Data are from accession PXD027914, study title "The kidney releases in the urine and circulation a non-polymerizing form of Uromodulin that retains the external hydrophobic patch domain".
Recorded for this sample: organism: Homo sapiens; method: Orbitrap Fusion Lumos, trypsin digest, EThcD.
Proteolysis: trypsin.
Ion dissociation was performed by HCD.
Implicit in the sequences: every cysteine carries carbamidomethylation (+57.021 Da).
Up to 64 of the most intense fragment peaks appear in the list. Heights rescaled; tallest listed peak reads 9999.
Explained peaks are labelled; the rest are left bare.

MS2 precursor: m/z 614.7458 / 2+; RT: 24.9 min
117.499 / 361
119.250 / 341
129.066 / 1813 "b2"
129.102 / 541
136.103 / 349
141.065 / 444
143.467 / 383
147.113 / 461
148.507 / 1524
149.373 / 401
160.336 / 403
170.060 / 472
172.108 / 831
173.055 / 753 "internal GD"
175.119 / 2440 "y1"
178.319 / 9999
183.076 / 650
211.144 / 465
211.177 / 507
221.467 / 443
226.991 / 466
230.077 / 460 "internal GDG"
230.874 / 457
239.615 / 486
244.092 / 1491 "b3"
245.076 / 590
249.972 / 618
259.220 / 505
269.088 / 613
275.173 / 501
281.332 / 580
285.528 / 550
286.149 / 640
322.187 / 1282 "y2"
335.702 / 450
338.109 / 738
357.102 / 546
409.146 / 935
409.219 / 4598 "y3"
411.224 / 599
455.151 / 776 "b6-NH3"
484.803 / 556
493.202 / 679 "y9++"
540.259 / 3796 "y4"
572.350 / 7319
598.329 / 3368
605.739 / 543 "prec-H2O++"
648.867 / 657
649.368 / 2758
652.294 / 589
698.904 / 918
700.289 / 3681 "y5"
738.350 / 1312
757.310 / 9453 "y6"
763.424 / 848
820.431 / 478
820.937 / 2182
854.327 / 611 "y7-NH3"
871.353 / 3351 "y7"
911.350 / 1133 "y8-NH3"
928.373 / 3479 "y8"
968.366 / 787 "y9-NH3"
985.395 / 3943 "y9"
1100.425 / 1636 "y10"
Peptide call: AGDGGNGCMSFR, probability 0.99
Chemical formula: C47H73N17O18S2; Error: +0.8 ppm; Explained intensity: 49%; Bond coverage: 10 of 11; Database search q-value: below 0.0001; Neutral mass: 1227.477 Da